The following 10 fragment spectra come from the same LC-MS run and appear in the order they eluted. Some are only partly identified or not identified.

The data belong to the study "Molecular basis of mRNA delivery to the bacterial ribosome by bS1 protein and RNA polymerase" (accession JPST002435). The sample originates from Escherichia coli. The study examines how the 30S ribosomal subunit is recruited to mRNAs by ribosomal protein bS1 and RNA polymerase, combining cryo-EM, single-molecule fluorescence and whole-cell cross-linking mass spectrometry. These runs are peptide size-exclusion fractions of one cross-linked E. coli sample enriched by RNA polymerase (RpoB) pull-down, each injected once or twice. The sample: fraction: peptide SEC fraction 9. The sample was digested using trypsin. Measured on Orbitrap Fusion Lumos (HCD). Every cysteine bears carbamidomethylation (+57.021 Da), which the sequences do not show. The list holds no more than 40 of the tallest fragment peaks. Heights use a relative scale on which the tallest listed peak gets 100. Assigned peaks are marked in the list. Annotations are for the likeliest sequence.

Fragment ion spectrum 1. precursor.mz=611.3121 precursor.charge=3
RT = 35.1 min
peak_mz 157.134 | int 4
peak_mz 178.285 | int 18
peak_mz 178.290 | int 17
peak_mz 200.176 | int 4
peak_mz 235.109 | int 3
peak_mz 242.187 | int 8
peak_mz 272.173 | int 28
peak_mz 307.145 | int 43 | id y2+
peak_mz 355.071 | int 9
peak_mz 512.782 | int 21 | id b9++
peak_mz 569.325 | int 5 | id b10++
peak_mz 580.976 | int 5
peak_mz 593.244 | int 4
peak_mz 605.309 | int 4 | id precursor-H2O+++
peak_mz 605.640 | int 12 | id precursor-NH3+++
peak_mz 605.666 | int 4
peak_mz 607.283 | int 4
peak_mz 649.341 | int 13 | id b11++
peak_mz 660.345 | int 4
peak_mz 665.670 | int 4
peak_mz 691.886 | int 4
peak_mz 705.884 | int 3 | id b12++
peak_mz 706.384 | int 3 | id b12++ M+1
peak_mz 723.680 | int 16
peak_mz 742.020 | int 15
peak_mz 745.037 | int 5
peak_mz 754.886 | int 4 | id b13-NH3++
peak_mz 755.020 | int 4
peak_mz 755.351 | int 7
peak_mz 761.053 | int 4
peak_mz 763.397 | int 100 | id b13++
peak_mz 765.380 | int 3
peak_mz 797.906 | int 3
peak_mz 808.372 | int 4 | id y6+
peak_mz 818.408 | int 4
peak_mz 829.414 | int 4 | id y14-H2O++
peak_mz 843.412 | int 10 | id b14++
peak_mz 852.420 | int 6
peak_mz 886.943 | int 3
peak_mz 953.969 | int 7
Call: RLE(me)ARPTADLCIDCK
Assignment confidence: 15%
Alternatives: RLEAR(me)PTADLCIDCK (10%); R(me)LEARPTADLCIDCK (10%); RLEARPTAD(me)LCIDCK (5%)

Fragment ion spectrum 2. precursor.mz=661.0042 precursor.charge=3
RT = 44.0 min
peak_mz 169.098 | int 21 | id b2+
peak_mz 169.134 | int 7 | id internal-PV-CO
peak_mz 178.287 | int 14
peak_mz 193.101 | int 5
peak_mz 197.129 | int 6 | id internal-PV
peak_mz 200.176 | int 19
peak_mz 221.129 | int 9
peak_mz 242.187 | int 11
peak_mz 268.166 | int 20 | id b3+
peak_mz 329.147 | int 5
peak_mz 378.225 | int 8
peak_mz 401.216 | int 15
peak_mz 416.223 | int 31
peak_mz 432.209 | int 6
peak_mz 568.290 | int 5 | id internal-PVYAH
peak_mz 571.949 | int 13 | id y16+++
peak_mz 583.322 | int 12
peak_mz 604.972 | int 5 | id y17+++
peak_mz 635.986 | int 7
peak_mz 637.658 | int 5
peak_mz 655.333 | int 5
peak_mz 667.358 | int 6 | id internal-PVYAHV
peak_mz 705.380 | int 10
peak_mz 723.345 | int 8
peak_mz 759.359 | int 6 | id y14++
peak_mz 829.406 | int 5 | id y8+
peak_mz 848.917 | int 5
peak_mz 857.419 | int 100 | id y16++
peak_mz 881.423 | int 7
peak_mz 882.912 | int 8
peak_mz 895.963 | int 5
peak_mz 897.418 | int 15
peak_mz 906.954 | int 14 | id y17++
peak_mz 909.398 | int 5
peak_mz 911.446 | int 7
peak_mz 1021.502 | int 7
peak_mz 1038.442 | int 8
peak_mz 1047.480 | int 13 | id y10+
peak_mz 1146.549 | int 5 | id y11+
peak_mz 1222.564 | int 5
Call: APVPVYAHVSMIN(-nh3)GDDGKK
Assignment confidence: 35%

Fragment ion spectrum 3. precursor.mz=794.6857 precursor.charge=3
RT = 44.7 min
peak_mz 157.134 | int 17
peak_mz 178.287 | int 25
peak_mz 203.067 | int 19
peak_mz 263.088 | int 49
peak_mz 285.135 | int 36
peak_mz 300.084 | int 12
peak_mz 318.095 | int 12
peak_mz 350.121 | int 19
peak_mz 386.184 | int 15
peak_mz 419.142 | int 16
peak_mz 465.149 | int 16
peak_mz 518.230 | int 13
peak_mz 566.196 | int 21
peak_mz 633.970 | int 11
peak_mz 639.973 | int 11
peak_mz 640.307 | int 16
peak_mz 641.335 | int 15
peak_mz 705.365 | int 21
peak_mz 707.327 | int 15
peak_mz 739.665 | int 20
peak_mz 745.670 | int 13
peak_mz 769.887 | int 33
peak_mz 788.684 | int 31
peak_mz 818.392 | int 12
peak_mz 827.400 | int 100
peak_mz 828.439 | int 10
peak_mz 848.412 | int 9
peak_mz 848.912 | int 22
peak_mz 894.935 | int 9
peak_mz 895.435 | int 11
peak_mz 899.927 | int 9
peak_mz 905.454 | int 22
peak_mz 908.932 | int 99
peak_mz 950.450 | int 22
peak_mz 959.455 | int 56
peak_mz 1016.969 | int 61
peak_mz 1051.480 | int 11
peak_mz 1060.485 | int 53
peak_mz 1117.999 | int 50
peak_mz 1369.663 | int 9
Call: not identified

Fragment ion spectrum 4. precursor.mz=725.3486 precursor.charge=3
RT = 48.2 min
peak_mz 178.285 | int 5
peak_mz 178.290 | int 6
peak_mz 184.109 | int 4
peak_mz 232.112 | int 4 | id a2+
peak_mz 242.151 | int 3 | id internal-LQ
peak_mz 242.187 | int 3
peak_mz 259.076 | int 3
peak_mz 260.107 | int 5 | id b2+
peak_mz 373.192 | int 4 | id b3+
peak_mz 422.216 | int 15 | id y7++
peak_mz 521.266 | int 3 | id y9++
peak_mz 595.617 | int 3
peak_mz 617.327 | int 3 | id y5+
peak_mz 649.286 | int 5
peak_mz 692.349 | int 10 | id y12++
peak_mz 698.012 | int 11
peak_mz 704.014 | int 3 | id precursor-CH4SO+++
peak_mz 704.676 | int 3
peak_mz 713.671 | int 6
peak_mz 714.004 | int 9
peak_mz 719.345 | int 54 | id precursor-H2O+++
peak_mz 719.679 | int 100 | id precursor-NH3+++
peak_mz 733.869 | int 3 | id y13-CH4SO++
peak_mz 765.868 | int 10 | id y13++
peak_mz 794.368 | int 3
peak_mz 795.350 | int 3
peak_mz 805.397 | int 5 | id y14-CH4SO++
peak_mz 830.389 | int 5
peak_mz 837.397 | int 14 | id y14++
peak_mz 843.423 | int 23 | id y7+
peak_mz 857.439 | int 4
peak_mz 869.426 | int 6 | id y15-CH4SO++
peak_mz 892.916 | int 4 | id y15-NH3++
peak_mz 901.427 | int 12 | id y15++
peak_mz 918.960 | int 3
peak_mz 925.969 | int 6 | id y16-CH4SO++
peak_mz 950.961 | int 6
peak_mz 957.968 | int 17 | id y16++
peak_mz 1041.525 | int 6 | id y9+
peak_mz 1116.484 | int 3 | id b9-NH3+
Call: QMLQE(me)M(ox)GREPTPEELAER
Assignment confidence: 40%

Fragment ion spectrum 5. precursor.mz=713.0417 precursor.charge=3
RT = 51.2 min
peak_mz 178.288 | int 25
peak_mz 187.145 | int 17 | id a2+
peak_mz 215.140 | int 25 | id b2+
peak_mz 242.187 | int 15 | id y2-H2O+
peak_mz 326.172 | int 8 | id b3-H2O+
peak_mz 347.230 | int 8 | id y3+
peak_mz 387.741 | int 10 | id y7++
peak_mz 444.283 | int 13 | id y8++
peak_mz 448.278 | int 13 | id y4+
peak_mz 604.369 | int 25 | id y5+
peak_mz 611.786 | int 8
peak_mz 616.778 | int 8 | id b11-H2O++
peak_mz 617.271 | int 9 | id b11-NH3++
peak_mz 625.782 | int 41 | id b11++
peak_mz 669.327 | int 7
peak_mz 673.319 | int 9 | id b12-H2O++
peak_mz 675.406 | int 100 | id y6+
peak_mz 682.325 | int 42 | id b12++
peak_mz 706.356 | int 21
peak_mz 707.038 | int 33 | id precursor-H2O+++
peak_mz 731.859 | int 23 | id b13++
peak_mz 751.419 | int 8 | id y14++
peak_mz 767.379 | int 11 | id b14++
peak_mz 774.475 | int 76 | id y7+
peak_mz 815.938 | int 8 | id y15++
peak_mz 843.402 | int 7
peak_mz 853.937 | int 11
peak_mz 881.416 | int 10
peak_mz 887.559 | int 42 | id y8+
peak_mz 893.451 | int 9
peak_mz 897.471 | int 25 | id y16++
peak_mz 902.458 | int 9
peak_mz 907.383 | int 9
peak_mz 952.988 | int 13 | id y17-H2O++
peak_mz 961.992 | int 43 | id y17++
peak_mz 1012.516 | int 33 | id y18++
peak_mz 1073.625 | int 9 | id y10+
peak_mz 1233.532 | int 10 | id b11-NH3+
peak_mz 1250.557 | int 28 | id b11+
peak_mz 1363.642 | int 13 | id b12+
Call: ITEYEKDANGELVAK(fo)TSLK
Assignment confidence: 90%
Modified residues: formylation on K15 | Theoretical neutral mass: 2136.0950 Da | Explained intensity: 86% | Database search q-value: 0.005 | Protein: DNA-directed RNA polymerase subunit beta' (rpoC, P0A8T8)

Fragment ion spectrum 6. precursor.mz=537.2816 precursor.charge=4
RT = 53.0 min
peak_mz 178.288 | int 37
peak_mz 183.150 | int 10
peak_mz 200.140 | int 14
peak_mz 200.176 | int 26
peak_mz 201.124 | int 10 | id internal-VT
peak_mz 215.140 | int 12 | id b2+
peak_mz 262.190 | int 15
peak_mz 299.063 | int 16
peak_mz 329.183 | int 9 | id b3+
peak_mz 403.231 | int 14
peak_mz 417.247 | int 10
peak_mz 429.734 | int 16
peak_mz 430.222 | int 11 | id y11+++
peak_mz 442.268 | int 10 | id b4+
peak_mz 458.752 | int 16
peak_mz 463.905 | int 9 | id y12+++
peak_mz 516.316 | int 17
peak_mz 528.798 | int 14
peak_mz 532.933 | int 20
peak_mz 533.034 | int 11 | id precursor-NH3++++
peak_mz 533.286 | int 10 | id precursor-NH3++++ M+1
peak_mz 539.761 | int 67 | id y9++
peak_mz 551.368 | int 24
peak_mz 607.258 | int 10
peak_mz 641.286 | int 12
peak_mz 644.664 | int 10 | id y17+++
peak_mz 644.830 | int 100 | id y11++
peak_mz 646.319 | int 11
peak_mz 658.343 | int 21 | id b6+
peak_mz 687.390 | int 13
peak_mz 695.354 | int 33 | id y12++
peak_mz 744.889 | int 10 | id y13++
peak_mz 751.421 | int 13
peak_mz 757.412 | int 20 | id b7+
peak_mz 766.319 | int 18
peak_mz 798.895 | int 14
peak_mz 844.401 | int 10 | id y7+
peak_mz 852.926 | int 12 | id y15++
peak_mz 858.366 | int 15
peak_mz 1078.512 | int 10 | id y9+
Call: ITNITDVTPIPHNGCRP(ox)PK
Assignment confidence: 15%
Alternatives: ITNITDVTPIPHNGCRPP(ox)K (15%)

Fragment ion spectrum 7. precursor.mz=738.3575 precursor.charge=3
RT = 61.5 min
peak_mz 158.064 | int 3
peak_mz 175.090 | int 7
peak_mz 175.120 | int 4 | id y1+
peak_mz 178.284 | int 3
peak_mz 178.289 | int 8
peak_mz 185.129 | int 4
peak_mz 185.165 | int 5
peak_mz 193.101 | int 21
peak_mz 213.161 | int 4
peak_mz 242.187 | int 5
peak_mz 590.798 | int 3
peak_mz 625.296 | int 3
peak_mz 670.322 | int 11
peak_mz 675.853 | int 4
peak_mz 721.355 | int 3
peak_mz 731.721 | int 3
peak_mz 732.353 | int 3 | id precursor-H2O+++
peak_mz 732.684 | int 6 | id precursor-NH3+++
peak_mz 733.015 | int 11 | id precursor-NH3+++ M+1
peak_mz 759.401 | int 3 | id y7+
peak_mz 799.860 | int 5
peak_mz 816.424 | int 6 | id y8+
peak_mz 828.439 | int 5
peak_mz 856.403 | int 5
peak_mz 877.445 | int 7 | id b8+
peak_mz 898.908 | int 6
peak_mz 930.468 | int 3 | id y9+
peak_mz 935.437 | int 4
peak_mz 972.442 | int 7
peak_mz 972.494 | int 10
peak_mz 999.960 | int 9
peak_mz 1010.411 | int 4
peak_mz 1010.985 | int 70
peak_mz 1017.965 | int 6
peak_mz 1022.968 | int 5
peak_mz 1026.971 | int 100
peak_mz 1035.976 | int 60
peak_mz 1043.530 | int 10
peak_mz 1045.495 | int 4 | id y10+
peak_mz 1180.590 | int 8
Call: KQTSLN(deam)GFYQDNGGDADLLR
Assignment confidence: 80%
Alternatives: KQ(deam)TSLNGFYQDNGGDADLLR (5%)
Protein: Cell division protein ZapD (zapD, Q8X988)

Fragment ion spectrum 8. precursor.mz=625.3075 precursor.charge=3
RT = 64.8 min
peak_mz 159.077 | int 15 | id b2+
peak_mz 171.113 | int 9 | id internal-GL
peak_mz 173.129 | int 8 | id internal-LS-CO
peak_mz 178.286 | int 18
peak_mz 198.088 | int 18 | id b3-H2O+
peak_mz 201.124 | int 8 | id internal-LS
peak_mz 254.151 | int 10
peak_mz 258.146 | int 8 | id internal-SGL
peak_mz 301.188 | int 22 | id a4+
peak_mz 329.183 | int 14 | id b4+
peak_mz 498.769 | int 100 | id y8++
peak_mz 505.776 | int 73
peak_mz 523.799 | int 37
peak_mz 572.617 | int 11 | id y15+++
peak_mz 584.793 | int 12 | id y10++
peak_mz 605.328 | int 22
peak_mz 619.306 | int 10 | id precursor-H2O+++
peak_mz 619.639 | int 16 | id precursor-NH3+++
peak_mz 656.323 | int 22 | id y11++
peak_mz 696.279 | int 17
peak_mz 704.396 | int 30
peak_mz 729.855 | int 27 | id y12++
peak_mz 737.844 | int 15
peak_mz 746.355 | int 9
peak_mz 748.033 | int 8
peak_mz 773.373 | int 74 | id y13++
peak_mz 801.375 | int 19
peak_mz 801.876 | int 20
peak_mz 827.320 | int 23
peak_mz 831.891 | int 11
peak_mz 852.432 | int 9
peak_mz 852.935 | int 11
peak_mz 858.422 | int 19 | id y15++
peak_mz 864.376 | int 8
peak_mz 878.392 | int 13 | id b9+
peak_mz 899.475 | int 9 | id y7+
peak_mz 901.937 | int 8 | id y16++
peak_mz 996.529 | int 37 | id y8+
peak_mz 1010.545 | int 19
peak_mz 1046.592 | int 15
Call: ASGLSFE(me)GDPPTFHELR
Assignment confidence: 85%
Modified residues: methylation on E7 | Theoretical neutral mass: 1872.9006 Da | Explained intensity: 55% | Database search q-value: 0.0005

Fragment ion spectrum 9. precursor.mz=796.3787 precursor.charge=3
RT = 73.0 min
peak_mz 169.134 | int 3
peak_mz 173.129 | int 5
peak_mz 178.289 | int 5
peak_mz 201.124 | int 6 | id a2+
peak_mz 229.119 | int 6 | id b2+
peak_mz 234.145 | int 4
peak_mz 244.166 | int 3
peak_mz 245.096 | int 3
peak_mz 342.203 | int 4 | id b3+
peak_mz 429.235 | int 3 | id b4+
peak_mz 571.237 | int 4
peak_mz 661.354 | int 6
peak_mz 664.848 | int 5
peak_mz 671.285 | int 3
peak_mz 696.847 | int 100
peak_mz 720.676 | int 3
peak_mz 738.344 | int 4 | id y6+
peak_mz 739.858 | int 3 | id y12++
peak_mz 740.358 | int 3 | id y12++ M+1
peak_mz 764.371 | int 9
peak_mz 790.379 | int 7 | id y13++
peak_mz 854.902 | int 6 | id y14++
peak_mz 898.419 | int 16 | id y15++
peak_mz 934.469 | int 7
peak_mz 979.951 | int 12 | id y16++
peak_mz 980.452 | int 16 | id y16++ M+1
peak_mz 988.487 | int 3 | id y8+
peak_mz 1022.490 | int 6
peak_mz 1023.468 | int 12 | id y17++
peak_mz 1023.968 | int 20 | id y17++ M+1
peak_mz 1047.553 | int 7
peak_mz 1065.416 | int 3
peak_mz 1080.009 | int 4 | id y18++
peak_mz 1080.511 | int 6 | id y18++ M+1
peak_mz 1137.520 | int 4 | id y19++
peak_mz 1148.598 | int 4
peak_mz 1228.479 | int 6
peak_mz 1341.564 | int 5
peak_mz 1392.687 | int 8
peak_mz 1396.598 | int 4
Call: LDLSYSETFNQTHLADAYE(me)R
Assignment confidence: 55%
Alternatives: LDLSYSETFNQTHLAD(me)AYER (25%)
Protein: Glucose-6-phosphate 1-dehydrogenase (zwf, Q8XCJ6)

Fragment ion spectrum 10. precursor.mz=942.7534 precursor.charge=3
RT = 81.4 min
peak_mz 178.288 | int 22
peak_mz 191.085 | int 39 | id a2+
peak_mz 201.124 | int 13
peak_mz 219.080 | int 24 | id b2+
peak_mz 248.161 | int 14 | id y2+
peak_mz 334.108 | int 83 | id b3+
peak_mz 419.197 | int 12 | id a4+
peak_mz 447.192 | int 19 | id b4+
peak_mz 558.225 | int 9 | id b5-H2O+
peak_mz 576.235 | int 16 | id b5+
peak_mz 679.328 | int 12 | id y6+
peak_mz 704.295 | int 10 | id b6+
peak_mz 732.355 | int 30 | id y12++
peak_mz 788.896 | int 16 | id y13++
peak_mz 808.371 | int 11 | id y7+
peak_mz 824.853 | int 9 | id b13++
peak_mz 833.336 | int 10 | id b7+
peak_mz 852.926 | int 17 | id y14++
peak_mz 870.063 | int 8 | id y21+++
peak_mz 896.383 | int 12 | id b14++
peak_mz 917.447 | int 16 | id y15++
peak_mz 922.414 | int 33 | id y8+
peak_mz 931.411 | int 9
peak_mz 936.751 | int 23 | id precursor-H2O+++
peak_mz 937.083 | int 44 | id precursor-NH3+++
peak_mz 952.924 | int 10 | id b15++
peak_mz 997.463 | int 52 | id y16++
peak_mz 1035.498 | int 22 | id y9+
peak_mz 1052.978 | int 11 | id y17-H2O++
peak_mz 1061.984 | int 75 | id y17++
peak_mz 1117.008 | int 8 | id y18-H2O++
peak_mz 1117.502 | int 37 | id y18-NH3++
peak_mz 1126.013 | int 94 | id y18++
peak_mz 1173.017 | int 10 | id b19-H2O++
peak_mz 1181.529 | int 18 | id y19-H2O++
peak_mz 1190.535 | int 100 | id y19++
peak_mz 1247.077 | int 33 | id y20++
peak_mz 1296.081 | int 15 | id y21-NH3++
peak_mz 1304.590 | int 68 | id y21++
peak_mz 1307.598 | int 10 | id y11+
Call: SMDLEQECEQLREE(me)LNETNSETK
Assignment confidence: 60%
Alternatives: SMDLEQECEQLRE(me)ELNETNSETK (25%)
Protein: DNA-directed RNA polymerase subunit beta' (rpoC, P0A8T8)